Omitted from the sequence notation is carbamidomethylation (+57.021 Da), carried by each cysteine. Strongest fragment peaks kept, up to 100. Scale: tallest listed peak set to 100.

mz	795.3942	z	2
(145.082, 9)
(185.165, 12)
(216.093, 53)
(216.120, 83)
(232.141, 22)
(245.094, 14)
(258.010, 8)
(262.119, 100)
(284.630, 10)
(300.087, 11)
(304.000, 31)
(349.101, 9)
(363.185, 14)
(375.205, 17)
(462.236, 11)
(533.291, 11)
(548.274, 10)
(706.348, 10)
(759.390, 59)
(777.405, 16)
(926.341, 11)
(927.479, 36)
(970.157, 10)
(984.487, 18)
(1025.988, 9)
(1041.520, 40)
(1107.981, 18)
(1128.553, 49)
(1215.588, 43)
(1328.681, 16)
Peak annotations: {"363.19": "y3", "533.29": "y5", "759.39": "y7", "927.48": "y9", "984.49": "y10", "1041.52": "y11", "1128.55": "y12", "1215.59": "y13", "1328.68": "y14", "262.12": "b2", "375.21": "b3", "462.24": "b4", "245.09": "b2-NH3"}
Hits:
- FNISSGGPAPEGITDK: 99%
Modifications: none
Elemental formula: C69H108N18O25
Monoisotopic mass: 1588.7733 Da
Share of listed intensity explained: 56%
Backbone bonds with an ion: 9 of 15
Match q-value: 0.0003
Protein match: Phosphoglucomutase-1 (pgm1, Q7SXW7)
Location: 131-146
Residues whose order the peaks leave open: F1-N2, P8-A9, P10-E11, G12-I13, T14-K16

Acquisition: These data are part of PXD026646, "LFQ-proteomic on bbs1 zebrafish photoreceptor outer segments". The sample was prepared from Danio rerio. Protein digestion was performed with trypsin. Acquisition details: instrument Q Exactive HF, fragmentation HCD.